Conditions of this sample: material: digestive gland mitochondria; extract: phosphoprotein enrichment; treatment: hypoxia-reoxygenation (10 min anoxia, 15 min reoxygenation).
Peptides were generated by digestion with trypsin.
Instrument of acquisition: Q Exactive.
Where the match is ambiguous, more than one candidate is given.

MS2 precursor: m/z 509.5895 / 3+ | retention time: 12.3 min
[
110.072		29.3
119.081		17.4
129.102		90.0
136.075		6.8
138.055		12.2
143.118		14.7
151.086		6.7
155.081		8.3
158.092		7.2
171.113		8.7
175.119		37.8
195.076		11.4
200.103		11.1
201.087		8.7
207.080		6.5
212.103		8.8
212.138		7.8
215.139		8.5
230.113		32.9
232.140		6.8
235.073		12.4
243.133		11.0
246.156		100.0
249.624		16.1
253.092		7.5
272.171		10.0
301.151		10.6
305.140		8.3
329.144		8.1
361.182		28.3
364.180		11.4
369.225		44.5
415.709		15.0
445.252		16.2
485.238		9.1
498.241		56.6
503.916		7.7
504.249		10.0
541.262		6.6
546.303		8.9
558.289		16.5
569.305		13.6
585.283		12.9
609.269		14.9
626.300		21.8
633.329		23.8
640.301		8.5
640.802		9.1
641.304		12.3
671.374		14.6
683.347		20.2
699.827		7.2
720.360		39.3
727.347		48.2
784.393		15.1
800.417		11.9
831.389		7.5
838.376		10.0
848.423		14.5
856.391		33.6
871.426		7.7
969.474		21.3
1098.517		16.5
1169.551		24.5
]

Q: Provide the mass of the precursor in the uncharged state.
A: Applying (m/z − 1.00728) × 3 yields 1525.747 Da.

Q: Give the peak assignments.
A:
* 175.119 = y(1)
* 246.156 = y(2)
* 361.182 = y(3)
* 498.241 = y(4)
* 249.624 = y(4)^2
* 626.300 = y(5)
* 727.347 = y(6)
* 364.180 = y(6)^2
* 856.391 = y(7)
* 969.474 = y(8)
* 485.238 = y(8)^2
* 1098.517 = y(9)
* 1169.551 = y(10)
* 585.283 = y(10)^2
* 699.827 = y(12)^2
* 558.289 = b(5)
* 671.374 = b(6)
* 800.417 = b(7)
* 641.304 = b(11)^2
* 158.092 = y(1)-17
* 609.269 = y(5)-17
* 305.140 = y(5)-17^2
* 838.376 = y(7)-18
* 640.301 = y(11)-18^2
* 640.802 = y(11)-17^2
* 212.138 = b(2)-18
* 541.262 = b(5)-17
* 503.916 = precursor-17^3
* 200.103 = int. QA
* 201.087 = int. AE
* 212.103 = int. TQ-18
* 215.139 = int. EL-28
* 230.113 = int. TQ
* 243.133 = int. EL
* 253.092 = int. HD
* 301.151 = int. TQA
* 329.144 = int. QAE
* 110.072 = H immonium
* 504.249 = precursor-17^3 M+1

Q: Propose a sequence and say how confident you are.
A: KTQAELETQHDAR
How sure: 99%